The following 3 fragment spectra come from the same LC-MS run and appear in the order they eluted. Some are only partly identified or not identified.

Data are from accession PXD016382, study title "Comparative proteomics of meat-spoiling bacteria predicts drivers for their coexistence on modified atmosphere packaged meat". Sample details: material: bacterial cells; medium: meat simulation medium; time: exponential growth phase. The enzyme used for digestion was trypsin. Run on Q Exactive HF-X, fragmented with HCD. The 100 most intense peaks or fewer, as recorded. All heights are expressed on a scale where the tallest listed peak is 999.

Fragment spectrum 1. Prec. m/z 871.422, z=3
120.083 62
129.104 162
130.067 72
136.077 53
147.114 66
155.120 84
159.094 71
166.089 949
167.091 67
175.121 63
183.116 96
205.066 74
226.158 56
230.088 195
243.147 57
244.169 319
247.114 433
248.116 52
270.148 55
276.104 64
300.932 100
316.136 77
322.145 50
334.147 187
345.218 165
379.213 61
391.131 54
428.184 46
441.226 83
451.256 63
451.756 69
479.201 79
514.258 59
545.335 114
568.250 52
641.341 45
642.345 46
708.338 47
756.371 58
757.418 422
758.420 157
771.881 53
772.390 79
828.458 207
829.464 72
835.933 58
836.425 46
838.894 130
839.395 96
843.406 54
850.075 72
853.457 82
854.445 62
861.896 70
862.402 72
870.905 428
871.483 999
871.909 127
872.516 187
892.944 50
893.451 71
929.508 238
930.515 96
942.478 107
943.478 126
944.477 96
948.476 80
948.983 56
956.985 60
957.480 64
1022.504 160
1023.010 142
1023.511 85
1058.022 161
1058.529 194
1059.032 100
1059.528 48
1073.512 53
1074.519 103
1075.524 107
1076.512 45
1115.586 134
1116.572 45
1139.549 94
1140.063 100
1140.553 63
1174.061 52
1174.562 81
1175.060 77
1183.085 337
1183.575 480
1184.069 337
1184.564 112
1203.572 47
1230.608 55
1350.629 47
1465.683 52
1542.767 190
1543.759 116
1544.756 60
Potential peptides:
#1 VM(ox)SYAMQNKPNTDWTAPDTVTPK with an M+1 precursor [confident]
Share of listed intensity explained: 47%
Annotated peaks:
| m/z | ion |
|---|---|
| 247.114 | b2 |
| 757.418 | y7 |
| 1183.085 | y21 2+ |
| 244.169 | y2 |
| 929.508 | y9 |
| 828.458 | y8 |
| 1058.529 | y19 2+ isotope |
| 1542.767 | y14 |
| 334.147 | b3 |
| 345.218 | y3 |
| 129.104 | y1-H2O |
| 1058.022 | y19 2+ |
| 1022.504 | y18 2+ |
| 758.420 | y7 isotope |
| 1023.010 | y18 2+ isotope |
| 1115.586 | y10 |
| 1543.759 | y14 isotope |
| 545.335 | y5 |
| 1059.032 | y19 2+ 2nd isotope |
| 930.515 | y9 isotope |
| 183.116 | b2-CH4SO |
| 1139.549 | y20 2+ |
| 1023.511 | y18 2+ 2nd isotope |
| 1174.562 | y21-NH3 2+ |
| 948.476 | y17-NH3 2+ |
| 479.201 | b4-H2O |
| 316.136 | b3-H2O |
| 1175.060 | y21-NH3 2+ isotope |
| 829.464 | y8 isotope |
| 159.094 | W immonium |
| 147.114 | y1 |
| 957.480 | y17 2+ isotope |
| 379.213 | y7 2+ |
| 956.985 | y17 2+ |
| 1544.756 | y14 2nd isotope |
| 514.258 | int PDTVT |
| 835.933 | y15 2+ |
| 243.147 | int NK |
| 226.158 | y2-H2O |
| 948.983 | y17-NH3 2+ isotope |
| 1230.608 | y11 |
| 270.148 | b3-CH4SO |
| 771.881 | y14 2+ |
| 136.077 | Y immonium |
| 248.116 | b2 isotope |
| 568.250 | b5 |
| 1174.061 | y21-H2O 2+ |
| 322.145 | int SYA |
| 1059.528 | y19 2+ 3rd isotope |
| 428.184 | int PNTD |

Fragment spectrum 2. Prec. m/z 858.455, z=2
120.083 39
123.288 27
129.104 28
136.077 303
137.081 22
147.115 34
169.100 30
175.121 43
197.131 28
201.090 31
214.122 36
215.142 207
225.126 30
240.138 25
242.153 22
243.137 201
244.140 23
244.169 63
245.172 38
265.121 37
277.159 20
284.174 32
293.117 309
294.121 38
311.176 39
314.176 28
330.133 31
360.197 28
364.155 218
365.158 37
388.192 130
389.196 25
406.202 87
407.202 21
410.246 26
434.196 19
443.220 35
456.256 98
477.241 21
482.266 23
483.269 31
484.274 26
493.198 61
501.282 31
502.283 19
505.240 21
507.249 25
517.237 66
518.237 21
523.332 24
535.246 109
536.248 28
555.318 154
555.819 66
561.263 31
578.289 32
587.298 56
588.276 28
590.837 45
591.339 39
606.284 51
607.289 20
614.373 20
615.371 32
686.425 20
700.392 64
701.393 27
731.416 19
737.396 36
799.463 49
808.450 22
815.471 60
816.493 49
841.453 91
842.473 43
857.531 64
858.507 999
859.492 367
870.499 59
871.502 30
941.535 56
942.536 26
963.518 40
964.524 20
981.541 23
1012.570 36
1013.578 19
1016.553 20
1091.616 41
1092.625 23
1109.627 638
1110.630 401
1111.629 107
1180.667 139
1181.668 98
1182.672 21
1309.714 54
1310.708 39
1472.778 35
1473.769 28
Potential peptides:
#1 EIYEAPAAAVLMTAHK with an M+1 precursor [confident]
Share of listed intensity explained: 64% | Organism: Leuconostoc gasicomitatum
Annotated peaks:
| m/z | ion |
|---|---|
| 1109.627 | y11 |
| 1110.630 | y11 isotope |
| 293.117 | int YE |
| 136.077 | Y immonium |
| 364.155 | int YEA |
| 215.142 | a2 |
| 243.137 | b2 |
| 555.318 | y11 2+ |
| 1180.667 | y12 |
| 388.192 | b3-H2O |
| 535.246 | b4 |
| 1111.629 | y11 2nd isotope |
| 1181.668 | y12 isotope |
| 406.202 | b3 |
| 555.819 | y11 2+ isotope |
| 517.237 | b4-H2O |
| 700.392 | y6 |
| 870.499 | y8 |
| 941.535 | y9 |
| 1309.714 | y13 |
| 606.284 | b5 |
| 799.463 | y7 |
| 590.837 | y12 2+ |
| 1091.616 | y11-H2O |
| 591.339 | y12 2+ isotope |
| 311.176 | int APAA |
| 1310.708 | y13 isotope |
| 294.121 | int YE isotope |
| 265.121 | int YE-CO |
| 365.158 | int YEA isotope |
| 214.122 | int AAA |
| 1012.570 | y10 |
| 1472.778 | y14 |
| 147.115 | y1 |
| 578.289 | a5 |
| 284.174 | y2 |
| 201.090 | int EA |
| 871.502 | y8 isotope |
| 169.100 | int AP |
| 225.126 | b2-H2O |
| 1473.769 | y14 isotope |
| 588.276 | b5-H2O |
| 536.248 | b4 isotope |
| 129.104 | y1-H2O |
| 701.393 | y6 isotope |
| 942.536 | y9 isotope |
| 410.246 | int PAAAV |
| 507.249 | a4 |
| 240.138 | int APA |
| 389.196 | b3-H2O isotope |
| 523.332 | int PAAAVL |
| 1092.625 | y11-H2O isotope |
| 244.140 | b2 isotope |
| 242.153 | int AAV |
| 137.081 | Y immonium isotope |
| 477.241 | int IYEA |
| 518.237 | b4-H2O isotope |
| 1182.672 | y12 2nd isotope |
| 407.202 | b3 isotope |
| 607.289 | b5 isotope |
| 277.159 | int IY |
| 1013.578 | y10 isotope |

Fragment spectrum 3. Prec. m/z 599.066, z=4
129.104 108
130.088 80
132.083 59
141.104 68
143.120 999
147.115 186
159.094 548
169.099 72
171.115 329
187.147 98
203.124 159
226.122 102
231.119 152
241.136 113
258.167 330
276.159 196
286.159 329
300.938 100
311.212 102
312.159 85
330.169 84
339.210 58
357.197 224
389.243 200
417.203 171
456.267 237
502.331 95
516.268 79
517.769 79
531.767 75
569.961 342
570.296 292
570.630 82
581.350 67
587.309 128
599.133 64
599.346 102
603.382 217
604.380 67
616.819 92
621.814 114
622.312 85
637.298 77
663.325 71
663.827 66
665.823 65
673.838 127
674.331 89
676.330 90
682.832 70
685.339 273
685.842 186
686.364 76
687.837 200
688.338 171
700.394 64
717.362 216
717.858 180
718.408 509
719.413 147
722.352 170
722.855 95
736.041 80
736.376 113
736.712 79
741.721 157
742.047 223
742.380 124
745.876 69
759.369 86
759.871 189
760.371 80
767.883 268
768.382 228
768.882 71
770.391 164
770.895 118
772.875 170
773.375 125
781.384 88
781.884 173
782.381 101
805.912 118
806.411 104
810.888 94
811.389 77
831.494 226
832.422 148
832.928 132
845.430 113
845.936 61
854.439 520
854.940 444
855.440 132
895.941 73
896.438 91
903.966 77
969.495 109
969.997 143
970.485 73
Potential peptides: not identified